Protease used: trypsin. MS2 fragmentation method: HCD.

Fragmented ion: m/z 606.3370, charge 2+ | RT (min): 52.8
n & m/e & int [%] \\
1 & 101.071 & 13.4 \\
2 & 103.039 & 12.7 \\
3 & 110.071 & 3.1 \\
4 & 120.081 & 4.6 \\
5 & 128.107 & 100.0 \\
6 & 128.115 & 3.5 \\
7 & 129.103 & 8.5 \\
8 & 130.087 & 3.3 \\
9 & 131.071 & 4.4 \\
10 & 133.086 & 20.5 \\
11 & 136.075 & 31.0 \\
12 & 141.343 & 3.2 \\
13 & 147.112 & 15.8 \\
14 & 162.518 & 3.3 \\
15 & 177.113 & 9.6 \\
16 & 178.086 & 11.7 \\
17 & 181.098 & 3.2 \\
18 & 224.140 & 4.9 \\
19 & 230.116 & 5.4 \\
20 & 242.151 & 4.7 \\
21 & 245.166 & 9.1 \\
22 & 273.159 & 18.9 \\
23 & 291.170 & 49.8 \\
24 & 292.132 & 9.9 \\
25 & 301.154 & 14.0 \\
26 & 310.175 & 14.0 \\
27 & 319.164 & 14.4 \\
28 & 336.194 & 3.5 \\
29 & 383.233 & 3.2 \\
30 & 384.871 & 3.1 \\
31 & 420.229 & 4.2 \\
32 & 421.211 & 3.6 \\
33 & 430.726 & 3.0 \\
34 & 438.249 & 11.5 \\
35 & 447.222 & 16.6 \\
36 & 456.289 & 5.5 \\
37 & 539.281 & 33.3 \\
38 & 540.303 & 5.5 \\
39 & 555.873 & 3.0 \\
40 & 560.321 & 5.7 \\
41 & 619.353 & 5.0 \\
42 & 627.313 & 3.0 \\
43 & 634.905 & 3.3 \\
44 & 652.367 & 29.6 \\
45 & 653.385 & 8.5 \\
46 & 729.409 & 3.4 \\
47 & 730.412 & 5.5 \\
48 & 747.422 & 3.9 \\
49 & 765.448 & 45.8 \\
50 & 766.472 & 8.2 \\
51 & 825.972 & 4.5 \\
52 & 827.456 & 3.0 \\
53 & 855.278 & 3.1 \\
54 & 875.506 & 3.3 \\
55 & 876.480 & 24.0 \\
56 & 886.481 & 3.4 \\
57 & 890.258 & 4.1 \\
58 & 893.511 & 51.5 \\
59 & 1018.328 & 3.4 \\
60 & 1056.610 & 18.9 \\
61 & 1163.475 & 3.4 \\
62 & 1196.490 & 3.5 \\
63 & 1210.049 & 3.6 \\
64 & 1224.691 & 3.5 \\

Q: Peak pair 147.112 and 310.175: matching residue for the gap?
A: The two peaks differ by 163.063; this matches tyrosine (Y), residue mass 163.063.

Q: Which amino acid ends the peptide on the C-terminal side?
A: Lysine (K).

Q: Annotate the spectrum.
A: 147.112 = y1 | 310.175 = y2 | 539.281 = y4 | 652.367 = y5 | 765.448 = y6 | 893.511 = y7 | 319.164 = b2 | 447.222 = b3 | 129.103 = y1-H2O | 130.087 = y1-NH3 | 421.211 = y3-NH3 | 876.480 = y7-NH3 | 438.249 = y7-H2O^2 | 301.154 = b2-H2O | 128.107 = a1 | 291.170 = a2 | 242.151 = QL internal | 101.071 = imm Q | 136.075 = imm Y

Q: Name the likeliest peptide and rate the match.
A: (+42.01)-LYQLLTQYK (prob. 99%)